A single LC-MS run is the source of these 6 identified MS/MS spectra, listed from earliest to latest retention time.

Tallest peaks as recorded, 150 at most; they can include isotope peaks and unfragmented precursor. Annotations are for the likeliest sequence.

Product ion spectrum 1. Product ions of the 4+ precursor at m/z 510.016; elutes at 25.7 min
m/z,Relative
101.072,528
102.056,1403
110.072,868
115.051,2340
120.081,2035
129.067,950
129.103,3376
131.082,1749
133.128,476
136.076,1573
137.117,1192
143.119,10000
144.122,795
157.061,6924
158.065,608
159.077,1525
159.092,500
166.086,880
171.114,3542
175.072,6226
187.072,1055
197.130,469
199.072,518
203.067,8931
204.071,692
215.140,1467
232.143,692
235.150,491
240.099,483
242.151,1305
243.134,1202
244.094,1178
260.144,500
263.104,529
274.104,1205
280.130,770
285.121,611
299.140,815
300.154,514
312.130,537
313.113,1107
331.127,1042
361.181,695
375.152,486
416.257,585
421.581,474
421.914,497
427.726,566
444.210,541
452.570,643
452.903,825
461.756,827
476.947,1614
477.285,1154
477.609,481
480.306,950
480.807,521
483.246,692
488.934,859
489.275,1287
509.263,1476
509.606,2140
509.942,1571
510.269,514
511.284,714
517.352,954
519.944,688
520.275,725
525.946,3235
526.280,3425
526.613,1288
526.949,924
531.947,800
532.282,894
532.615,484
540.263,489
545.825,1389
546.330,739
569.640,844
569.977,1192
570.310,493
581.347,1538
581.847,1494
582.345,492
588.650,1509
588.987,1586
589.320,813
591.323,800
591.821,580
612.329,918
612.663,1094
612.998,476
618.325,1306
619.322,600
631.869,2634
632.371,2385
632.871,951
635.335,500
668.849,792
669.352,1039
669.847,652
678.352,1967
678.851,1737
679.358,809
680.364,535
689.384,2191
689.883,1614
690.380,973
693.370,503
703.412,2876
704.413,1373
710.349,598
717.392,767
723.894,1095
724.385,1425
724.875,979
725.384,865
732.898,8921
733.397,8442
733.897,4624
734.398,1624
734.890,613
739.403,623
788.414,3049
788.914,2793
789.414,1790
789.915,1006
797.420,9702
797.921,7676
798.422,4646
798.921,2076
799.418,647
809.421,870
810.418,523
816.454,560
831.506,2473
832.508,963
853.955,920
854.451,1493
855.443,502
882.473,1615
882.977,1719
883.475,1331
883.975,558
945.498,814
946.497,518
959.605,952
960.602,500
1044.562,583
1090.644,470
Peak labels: 517.352 is y4; 703.412 is y6 +GE; 831.506 is y7 +K; 416.257 is y7 2+; 959.605 is y8 +K; 480.306 is y8 2+; 1090.644 is y9 +M; 545.825 is y9 2+; 581.347 is y10 2+ +A; 631.869 is y11 2+ +T; 421.581 is y11 3+; 689.384 is y12 2+ +D; 732.898 is y13 2+ +S; 488.934 is y13 3+; 797.420 is y14 2+ +E; 531.947 is y14 3+; 853.955 is y15 2+ +L; 569.640 is y15 3+; 882.473 is y16 2+ +G; 588.650 is y16 3+; 612.329 is y17 3+ +A; 203.067 is b2 +SD; 274.104 is b3 +A; 331.127 is b4 +G; 444.210 is b5 +L; 129.103 is y1-H2O; 723.894 is y13-H2O 2+; 724.385 is y13-NH3 2+; 788.414 is y14-H2O 2+; 313.113 is b4-H2O; 175.072 is a2; 101.072 is int(AG-CO); 129.067 is int(AG); 143.119 is int(GL-CO); 159.077 is int(DA-CO); 171.114 is int(GL); 187.072 is int(DA); 197.130 is int(TL-H2O); 215.140 is int(TL); 242.151 is int(AGL); 243.134 is int(LE); 244.094 is int(DAG); 260.144 is int(MK); 300.154 is int(GLE); 375.152 is int(SDTA); 102.056 is imm(E); 144.122 is int(GL-CO) iso1; 204.071 is b2 iso1; 421.914 is y11 3+ iso1; 480.807 is y8 2+ iso1; 532.282 is y14 3+ iso1; 532.615 is y14 3+ iso2; 546.330 is y9 2+ iso1; 569.977 is y15 3+ iso1; 570.310 is y15 3+ iso2; 581.847 is y10 2+ iso1; 582.345 is y10 2+ iso2; 588.987 is y16 3+ iso1; 589.320 is y16 3+ iso2; 612.663 is y17 3+ iso1; 612.998 is y17 3+ iso2; 632.371 is y11 2+ iso1; 632.871 is y11 2+ iso2; 689.883 is y12 2+ iso1; 690.380 is y12 2+ iso2; 704.413 is y6 iso1; 733.397 is y13 2+ iso1; 733.897 is y13 2+ iso2; 734.398 is y13 2+ iso3; 788.914 is y14-H2O 2+ iso1; 789.414 is y14-H2O 2+ iso2; 789.915 is y14-H2O 2+ iso3; 797.921 is y14 2+ iso1; 798.422 is y14 2+ iso2; 798.921 is y14 2+ iso3; 832.508 is y7 iso1; 854.451 is y15 2+ iso1; 882.977 is y16 2+ iso1; 883.475 is y16 2+ iso2; 883.975 is y16 2+ iso3; 960.602 is y8 iso1
Rank 1: SDAGLESDTAMKKGETLRK (prob. 99%)
Modifications: none; Bond coverage: 13 of 18; Organism: Homo sapiens; Neutral mass: 2036.035 Da; Residues the ladder does not order: S1-D2, G14-E15, T16-K19

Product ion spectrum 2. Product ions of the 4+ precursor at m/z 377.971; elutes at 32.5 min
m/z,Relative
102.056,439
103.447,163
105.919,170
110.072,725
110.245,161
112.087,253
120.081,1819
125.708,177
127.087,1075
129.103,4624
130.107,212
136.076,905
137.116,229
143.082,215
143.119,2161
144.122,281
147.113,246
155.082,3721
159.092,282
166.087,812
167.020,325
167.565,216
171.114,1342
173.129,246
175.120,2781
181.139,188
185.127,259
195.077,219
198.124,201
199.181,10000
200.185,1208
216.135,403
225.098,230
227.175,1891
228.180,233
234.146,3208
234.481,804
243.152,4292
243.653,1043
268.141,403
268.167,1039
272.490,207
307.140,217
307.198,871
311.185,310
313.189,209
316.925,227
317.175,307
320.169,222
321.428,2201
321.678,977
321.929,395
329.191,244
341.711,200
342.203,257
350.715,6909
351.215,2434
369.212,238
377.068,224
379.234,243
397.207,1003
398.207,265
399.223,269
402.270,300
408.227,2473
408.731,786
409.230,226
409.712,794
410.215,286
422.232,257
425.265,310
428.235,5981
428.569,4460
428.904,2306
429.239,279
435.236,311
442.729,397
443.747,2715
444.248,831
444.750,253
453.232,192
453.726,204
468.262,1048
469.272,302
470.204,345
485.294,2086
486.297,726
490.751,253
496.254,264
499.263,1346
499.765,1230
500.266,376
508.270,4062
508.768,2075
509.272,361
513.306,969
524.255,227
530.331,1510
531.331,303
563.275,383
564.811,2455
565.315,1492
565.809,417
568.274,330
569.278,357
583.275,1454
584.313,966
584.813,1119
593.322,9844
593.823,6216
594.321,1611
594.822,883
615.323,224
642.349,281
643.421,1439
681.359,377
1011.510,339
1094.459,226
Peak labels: 175.120 is y1 +R; 485.294 is y4 +PGR; 243.152 is y4 2+; 307.198 is y5 2+ +K; 350.715 is y6 2+ +S; 234.146 is y6 3+; 408.227 is y7 2+ +D; 272.490 is y7 3+; 443.747 is y8 2+ +A; 508.270 is y9 2+ +E; 564.811 is y10 2+ +L; 593.322 is y11 2+ +G; 428.235 is y12 3+ +P; 321.428 is y12 4+; 227.175 is b2 +LL; 341.711 is y6-H2O 2+; 342.203 is y6-NH3 2+; 399.223 is y7-H2O 2+; 435.236 is y8-NH3 2+; 499.263 is y9-H2O 2+; 584.313 is y11-H2O 2+; 584.813 is y11-NH3 2+; 199.181 is a2; 127.087 is int(PG-CO); 143.119 is int(GL-CO); 155.082 is int(PG); 171.114 is int(GL); 198.124 is int(SK-H2O); 216.135 is int(SK); 268.167 is int(LPG); 311.185 is int(PGR); 313.189 is int(SKP); 397.207 is int(PGLE); 583.275 is int(PGLEAD); 102.056 is imm(E); 112.087 is imm(R-NH3); 144.122 is int(GL-CO) iso1; 200.185 is a2 iso1; 228.180 is b2 iso1; 234.481 is y6 3+ iso1; 243.653 is y4 2+ iso1; 321.678 is y12 4+ iso1; 321.929 is y12 4+ iso2; 351.215 is y6 2+ iso1; 398.207 is int(PGLE) iso1; 408.731 is y7 2+ iso1; 409.230 is y7 2+ iso2; 428.569 is y12 3+ iso1; 428.904 is y12 3+ iso2; 429.239 is y12 3+ iso3; 444.248 is y8 2+ iso1; 444.750 is y8 2+ iso2; 486.297 is y4 iso1; 499.765 is y9-H2O 2+ iso1; 500.266 is y9-H2O 2+ iso2; 508.768 is y9 2+ iso1; 509.272 is y9 2+ iso2; 565.315 is y10 2+ iso1; 593.823 is y11 2+ iso1; 594.321 is y11 2+ iso2; 594.822 is y11 2+ iso3
Rank 1: LLPGLEADSKPGRR (prob. 99%)
Modifications: none; Bond coverage: 10 of 13; Organism: Homo sapiens; Neutral mass: 1507.855 Da; Residues the ladder does not order: P11-R13

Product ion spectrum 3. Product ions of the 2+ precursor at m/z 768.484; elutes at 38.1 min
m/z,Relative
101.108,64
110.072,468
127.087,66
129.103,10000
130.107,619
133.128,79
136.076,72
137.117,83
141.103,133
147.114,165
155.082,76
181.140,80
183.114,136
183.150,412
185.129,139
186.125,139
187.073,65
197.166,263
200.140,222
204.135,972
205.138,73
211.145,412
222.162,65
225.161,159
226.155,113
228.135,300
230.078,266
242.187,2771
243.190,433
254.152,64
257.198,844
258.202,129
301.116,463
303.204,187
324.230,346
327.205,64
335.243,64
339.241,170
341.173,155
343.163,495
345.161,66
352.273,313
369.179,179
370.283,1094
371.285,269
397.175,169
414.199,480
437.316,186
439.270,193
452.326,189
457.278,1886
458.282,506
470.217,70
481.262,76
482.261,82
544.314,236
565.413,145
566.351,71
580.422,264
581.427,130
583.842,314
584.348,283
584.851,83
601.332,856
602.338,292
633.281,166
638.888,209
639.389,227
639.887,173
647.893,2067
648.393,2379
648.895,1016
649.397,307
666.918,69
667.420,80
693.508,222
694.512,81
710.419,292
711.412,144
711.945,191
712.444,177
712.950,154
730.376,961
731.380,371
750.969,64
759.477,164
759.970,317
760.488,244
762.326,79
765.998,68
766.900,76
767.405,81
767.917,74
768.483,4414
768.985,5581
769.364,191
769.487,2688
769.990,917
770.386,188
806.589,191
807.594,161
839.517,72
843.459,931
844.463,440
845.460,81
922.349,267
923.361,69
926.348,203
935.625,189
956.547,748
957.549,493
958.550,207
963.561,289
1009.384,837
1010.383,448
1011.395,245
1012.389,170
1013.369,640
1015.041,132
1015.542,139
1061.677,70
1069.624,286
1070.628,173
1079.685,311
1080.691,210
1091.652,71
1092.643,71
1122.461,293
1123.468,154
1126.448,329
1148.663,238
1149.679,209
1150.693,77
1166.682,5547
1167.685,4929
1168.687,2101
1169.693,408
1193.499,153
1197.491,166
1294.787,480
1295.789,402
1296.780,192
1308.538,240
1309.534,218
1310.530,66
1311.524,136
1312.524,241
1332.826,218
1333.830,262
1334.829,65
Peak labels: 147.114 is y1 +K; 204.135 is y2 +G; 303.204 is y3 +V; 457.278 is y5 +PG; 544.314 is y6 +S; 601.332 is y7 +G; 730.376 is y8 +E; 843.459 is y9 +L; 956.547 is y10 +L; 1069.624 is y11 +I; 1166.682 is y12 +P; 583.842 is y12 2+; 1294.787 is y13 +K; 647.893 is y13 2+; 711.945 is y14 2+ +K; 242.187 is b2 +LK; 370.283 is b3 +K; 580.422 is b5 +PI; 693.508 is b6 +L; 806.589 is b7 +L; 935.625 is b8 +E; 1079.685 is b10 +GS; 1332.826 is b13 +PGV; 666.918 is b13 2+; 129.103 is y1-H2O; 186.125 is y2-H2O; 1148.663 is y12-H2O; 638.888 is y13-H2O 2+; 225.161 is b2-NH3; 352.273 is b3-H2O; 1061.677 is b10-H2O; 759.477 is prec-H2O 2+; 759.970 is prec-NH3 2+; 768.483 is prec 2+; 127.087 is int(PG-CO); 155.082 is int(PG); 183.150 is int(PI-CO); 187.073 is int(EG); 211.145 is int(PI); 226.155 is int(KP); 254.152 is int(PGV); 257.198 is int(KK); 324.230 is int(PIL); 339.241 is int(KPI); 437.316 is int(PILL); 452.326 is int(KPIL); 101.108 is imm(K); 130.107 is y1-H2O iso1; 205.138 is y2 iso1; 243.190 is b2 iso1; 258.202 is int(KK) iso1; 371.285 is b3 iso1; 458.282 is y5 iso1; 581.427 is b5 iso1; 584.348 is y12 2+ iso1; 584.851 is y12 2+ iso2; 602.338 is y7 iso1; 639.389 is y13-H2O 2+ iso1; 639.887 is y13-H2O 2+ iso2; 648.393 is y13 2+ iso1; 648.895 is y13 2+ iso2; 649.397 is y13 2+ iso3; 667.420 is b13 2+ iso1; 694.512 is b6 iso1; 712.444 is y14 2+ iso1; 712.950 is y14 2+ iso2; 731.380 is y8 iso1; 768.985 is prec 2+ iso1; 769.487 is prec 2+ iso2; 769.990 is prec 2+ iso3; 807.594 is b7 iso1; 844.463 is y9 iso1; 845.460 is y9 iso2; 957.549 is y10 iso1; 958.550 is y10 iso2; 1070.628 is y11 iso1; 1080.691 is b10 iso1; 1167.685 is y12 iso1; 1168.687 is y12 iso2; 1169.693 is y12 iso3; 1295.789 is y13 iso1; 1333.830 is b13 iso1; 1334.829 is b13 iso2
Rank 1: LKKPILLEGSPGVGK (prob. 99%)
Modifications: none; Bond coverage: 13 of 14; Organism: Homo sapiens; Neutral mass: 1534.953 Da; Residues the ladder does not order: P11-G12

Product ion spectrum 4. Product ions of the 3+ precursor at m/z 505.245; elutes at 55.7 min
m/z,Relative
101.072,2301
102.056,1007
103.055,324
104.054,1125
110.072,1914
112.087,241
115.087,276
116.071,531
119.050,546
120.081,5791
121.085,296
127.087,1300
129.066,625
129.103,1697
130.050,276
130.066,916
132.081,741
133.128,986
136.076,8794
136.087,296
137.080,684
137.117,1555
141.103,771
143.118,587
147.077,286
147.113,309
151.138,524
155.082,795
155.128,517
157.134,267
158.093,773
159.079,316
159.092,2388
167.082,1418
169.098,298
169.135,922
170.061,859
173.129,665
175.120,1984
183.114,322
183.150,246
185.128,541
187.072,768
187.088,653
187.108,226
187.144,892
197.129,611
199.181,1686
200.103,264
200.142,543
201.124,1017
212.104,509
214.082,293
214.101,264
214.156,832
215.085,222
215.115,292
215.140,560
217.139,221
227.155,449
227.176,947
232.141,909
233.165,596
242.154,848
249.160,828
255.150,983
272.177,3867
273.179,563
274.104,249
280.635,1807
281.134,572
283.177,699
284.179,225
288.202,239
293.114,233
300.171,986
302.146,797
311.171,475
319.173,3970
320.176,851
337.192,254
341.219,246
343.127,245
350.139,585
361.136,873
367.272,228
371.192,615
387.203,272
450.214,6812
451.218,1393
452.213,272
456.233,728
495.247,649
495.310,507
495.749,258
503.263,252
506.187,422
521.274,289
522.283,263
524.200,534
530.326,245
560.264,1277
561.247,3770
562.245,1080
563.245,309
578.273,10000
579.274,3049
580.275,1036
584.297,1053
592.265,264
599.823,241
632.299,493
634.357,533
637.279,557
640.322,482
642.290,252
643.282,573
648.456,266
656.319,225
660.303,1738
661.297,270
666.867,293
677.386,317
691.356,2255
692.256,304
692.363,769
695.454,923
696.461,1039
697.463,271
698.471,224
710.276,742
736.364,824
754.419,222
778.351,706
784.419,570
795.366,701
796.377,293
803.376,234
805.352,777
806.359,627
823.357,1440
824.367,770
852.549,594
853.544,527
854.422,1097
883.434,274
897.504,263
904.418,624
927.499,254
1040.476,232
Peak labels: 175.120 is y1 +R; 232.141 is y2 +G; 319.173 is y3 +S; 450.214 is y4 +M; 578.273 is y5 +Q; 691.356 is y6 +I; 854.422 is y7 +Y; 300.171 is b2 +WI; 387.203 is b3 +S; 660.303 is b6 +SGE; 823.357 is b7 +Y; 158.093 is y1-NH3; 215.115 is y2-NH3; 302.146 is y3-NH3; 560.264 is y5-H2O; 561.247 is y5-NH3; 280.635 is y5-H2O 2+; 642.290 is b6-H2O; 805.352 is b7-H2O; 272.177 is a2; 795.366 is a7; 159.079 is int(GE-CO); 173.129 is int(IS-CO); 183.114 is int(IS-H2O); 187.072 is int(GE); 201.124 is int(IS); 274.104 is int(SGE); 293.114 is int(EY); 350.139 is int(GEY); 361.136 is int(SSGE); 101.072 is imm(Q); 102.056 is imm(E); 104.054 is imm(M); 112.087 is imm(R-NH3); 136.076 is imm(Y); 159.092 is imm(W); 137.080 is imm(Y) iso1; 273.179 is a2 iso1; 281.134 is y5-H2O 2+ iso1; 320.176 is y3 iso1; 451.218 is y4 iso1; 562.245 is y5-NH3 iso1; 563.245 is y5-NH3 iso2; 579.274 is y5 iso1; 580.275 is y5 iso2; 692.363 is y6 iso1; 806.359 is b7-H2O iso1; 824.367 is b7 iso1
Rank 1: WISSGEYIQMSGR (prob. 99%)
Modifications: none; Bond coverage: 9 of 12; Organism: Homo sapiens; Neutral mass: 1512.713 Da; Residues the ladder does not order: W1-I2, S4-E6

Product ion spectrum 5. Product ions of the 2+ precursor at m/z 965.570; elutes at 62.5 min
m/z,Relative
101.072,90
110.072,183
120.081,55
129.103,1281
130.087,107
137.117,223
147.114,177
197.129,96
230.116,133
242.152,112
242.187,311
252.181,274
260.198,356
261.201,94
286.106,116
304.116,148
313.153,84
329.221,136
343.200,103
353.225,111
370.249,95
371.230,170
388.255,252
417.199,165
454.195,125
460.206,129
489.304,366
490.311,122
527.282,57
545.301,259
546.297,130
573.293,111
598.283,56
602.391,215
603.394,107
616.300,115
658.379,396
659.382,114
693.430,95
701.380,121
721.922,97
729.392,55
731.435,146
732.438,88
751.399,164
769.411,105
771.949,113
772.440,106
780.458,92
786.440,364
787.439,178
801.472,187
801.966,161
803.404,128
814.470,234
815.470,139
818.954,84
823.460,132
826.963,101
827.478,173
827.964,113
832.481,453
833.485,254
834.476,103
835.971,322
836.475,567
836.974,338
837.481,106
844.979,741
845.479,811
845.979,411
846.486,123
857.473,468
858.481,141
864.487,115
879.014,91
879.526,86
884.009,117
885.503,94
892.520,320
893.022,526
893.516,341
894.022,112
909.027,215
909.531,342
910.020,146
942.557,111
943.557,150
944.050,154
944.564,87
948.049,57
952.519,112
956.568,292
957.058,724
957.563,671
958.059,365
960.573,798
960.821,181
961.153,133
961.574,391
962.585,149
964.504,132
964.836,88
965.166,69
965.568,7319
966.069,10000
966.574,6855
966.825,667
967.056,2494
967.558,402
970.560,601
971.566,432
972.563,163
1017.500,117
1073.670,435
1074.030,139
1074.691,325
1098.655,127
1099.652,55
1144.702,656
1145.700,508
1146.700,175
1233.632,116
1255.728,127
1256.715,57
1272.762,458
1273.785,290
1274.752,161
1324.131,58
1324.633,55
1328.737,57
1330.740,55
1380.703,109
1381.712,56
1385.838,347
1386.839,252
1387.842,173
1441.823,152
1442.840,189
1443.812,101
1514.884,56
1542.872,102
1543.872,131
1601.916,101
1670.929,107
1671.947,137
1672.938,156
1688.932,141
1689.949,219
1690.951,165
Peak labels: 147.114 is y1 +K; 260.198 is y2 +I; 388.255 is y3 +Q; 489.304 is y4 +T; 602.391 is y5 +L; 731.435 is y6 +E; 832.481 is y7 +T; 960.573 is y8 +K; 1073.670 is y9 +I; 1144.702 is y10 +A; 1272.762 is y11 +Q; 1385.838 is y12 +L; 693.430 is y12 2+; 1514.884 is y13 +E; 1601.916 is y14 +S; 801.472 is y14 2+; 1688.932 is y15 +S; 844.979 is y15 2+; 909.027 is y16 2+ +K; 242.187 is b2 +LK; 329.221 is b3 +S; 545.301 is b5 +SE; 658.379 is b6 +L; 786.440 is b7 +Q; 857.473 is b8 +A; 970.560 is b9 +I; 1098.655 is b10 +K; 1328.737 is b12 +TE; 1441.823 is b13 +L; 1542.872 is b14 +T; 771.949 is b14 2+; 1670.929 is b15 +Q; 835.971 is b15 2+; 892.520 is b16 2+ +I; 129.103 is y1-H2O; 130.087 is y1-NH3; 370.249 is y3-H2O; 371.230 is y3-NH3; 814.470 is y7-H2O; 942.557 is y8-H2O; 943.557 is y8-NH3; 1255.728 is y11-NH3; 1671.947 is y15-NH3; 836.475 is y15-NH3 2+; 527.282 is b5-H2O; 769.411 is b7-NH3; 826.963 is b15-H2O 2+; 884.009 is b16-NH3 2+; 956.568 is prec-H2O 2+; 957.058 is prec-NH3 2+; 965.568 is prec 2+; 230.116 is int(TQ); 242.152 is int(LQ); 286.106 is int(SSE-H2O); 304.116 is int(SSE); 343.200 is int(LTQ); 417.199 is int(SSEL); 101.072 is imm(Q); 261.201 is y2 iso1; 490.311 is y4 iso1; 603.394 is y5 iso1; 659.382 is b6 iso1; 732.438 is y6 iso1; 787.439 is b7 iso1; 801.966 is y14 2+ iso1; 815.470 is y7-H2O iso1; 833.485 is y7 iso1; 836.974 is y15-NH3 2+ iso1; 837.481 is y15-NH3 2+ iso2; 845.479 is y15 2+ iso1; 845.979 is y15 2+ iso2; 846.486 is y15 2+ iso3; 858.481 is b8 iso1; 893.022 is b16 2+ iso1; 893.516 is b16 2+ iso2; 894.022 is b16 2+ iso3; 909.531 is y16 2+ iso1; 944.564 is y8-NH3 iso1; 957.563 is prec-NH3 2+ iso1; 958.059 is prec-NH3 2+ iso2; 961.574 is y8 iso1; 962.585 is y8 iso2; 966.069 is prec 2+ iso1; 966.574 is prec 2+ iso2; 971.566 is b9 iso1; 972.563 is b9 iso2; 1099.652 is b10 iso1; 1145.700 is y10 iso1; 1146.700 is y10 iso2; 1386.839 is y12 iso1; 1387.842 is y12 iso2; 1543.872 is b14 iso1; 1672.938 is y15-NH3 iso1; 1689.949 is y15 iso1; 1690.951 is y15 iso2
Rank 1: LKSSELQAIKTELTQIK (prob. 99%)
Modifications: none; Bond coverage: 16 of 16; Organism: Homo sapiens; Neutral mass: 1929.125 Da; Residues the ladder does not order: none

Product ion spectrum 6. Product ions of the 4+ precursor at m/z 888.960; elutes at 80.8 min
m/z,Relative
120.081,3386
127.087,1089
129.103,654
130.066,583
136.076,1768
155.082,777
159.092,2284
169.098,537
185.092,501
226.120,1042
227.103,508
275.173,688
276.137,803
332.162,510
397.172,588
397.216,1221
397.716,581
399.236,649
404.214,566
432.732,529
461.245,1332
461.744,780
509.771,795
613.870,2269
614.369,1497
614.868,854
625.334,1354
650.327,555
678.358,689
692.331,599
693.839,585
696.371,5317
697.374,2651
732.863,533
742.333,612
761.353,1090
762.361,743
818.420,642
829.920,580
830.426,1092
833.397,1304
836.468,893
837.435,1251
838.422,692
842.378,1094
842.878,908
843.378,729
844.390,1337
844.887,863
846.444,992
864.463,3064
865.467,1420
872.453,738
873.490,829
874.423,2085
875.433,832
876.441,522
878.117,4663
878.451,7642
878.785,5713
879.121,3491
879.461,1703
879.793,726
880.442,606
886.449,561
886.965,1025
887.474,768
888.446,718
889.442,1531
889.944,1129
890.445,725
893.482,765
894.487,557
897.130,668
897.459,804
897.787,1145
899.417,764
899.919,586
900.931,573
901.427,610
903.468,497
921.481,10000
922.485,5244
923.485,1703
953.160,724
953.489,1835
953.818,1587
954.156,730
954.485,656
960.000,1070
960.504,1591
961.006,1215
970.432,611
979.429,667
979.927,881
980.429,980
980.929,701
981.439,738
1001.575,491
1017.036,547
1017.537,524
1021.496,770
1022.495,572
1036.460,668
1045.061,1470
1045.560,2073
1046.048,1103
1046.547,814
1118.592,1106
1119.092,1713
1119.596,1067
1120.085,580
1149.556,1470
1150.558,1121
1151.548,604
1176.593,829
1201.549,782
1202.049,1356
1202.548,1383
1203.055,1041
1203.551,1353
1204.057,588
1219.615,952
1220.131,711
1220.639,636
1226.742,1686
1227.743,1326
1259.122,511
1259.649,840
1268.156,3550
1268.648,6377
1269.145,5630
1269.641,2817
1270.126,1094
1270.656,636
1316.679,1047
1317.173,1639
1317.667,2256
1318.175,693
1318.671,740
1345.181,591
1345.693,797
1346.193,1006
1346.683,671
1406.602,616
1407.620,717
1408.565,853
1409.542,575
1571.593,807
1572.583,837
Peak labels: 275.173 is y3 +AGK; 404.214 is y4 +E; 873.490 is y8; 1001.575 is y9 +K; 1226.742 is y11 +PK; 613.870 is y11 2+; 829.920 is y15 2+; 960.000 is y17 2+ +FL; 1045.061 is y19 2+ +GL; 1118.592 is y20 2+ +F; 1219.615 is y22 2+ +SD; 1268.156 is y23 2+ +P; 1316.679 is y24 2+ +P; 878.117 is y24 3+; 1345.181 is y25 2+ +G; 897.130 is y25 3+; 953.160 is y27 3+ +PA; 399.236 is b3 +ERI; 625.334 is b5 +PE; 696.371 is b6 +A; 397.216 is b7 2+ +P; 864.463 is b8 +A; 432.732 is b8 2+; 921.481 is b9 +G; 461.245 is b9 2+; 509.771 is b10 2+ +P; 732.863 is b14 2+; 129.103 is y1-H2O; 1259.122 is y23-H2O 2+; 1259.649 is y23-NH3 2+; 678.358 is b6-H2O; 846.444 is b8-H2O; 903.468 is b9-H2O; 650.327 is b13-H2O 2+; 836.468 is a8; 893.482 is a9; 127.087 is int(GP-CO); 155.082 is int(GP); 169.098 is int(AP); 185.092 is int(PS); 226.120 is int(PAG); 227.103 is int(PE); 397.172 is int(PPSD); 120.081 is imm(F); 159.092 is imm(W); 397.716 is b7 2+ iso1; 461.744 is b9 2+ iso1; 614.369 is y11 2+ iso1; 614.868 is y11 2+ iso2; 697.374 is b6 iso1; 830.426 is y15 2+ iso1; 865.467 is b8 iso1; 878.451 is y24 3+ iso1; 878.785 is y24 3+ iso2; 879.121 is y24 3+ iso3; 894.487 is a9 iso1; 897.459 is y25 3+ iso1; 897.787 is y25 3+ iso2; 922.485 is b9 iso1; 923.485 is b9 iso2; 953.489 is y27 3+ iso1; 953.818 is y27 3+ iso2; 954.156 is y27 3+ iso3; 960.504 is y17 2+ iso1; 961.006 is y17 2+ iso2; 1045.560 is y19 2+ iso1; 1119.092 is y20 2+ iso1; 1119.596 is y20 2+ iso2; 1227.743 is y11 iso1; 1268.648 is y23 2+ iso1; 1269.145 is y23 2+ iso2; 1269.641 is y23 2+ iso3; 1317.173 is y24 2+ iso1; 1317.667 is y24 2+ iso2; 1318.175 is y24 2+ iso3; 1345.693 is y25 2+ iso1; 1346.193 is y25 2+ iso2
Rank 1: ERIPEAPAGPPSDFGLFLSDDDPKKGIWLEAGK (prob. 99%)
Modifications: none; Bond coverage: 17 of 32; Organism: Homo sapiens; Neutral mass: 3551.811 Da; Residues the ladder does not order: E1-I3, P4-E5, S12-D13, G15-L16, F17-L18, S19-D22, P23-K24, G26-L29, A31-K33

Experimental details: Organism(s): Homo sapiens. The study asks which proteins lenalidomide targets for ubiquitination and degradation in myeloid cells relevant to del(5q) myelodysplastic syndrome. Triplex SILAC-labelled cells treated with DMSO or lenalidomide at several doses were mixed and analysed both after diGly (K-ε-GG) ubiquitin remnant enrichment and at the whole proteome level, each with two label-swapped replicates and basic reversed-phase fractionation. Recorded for this sample: extract: whole proteome; method: triplex SILAC (light/medium/heavy), basic reversed-phase fractionation, Q Exactive; silac mix: light DMSO, medium lenalidomide 1 uM, heavy lenalidomide 10 uM; fraction: 13. The peptides result from digestion with trypsin. Fragment ions were generated by HCD.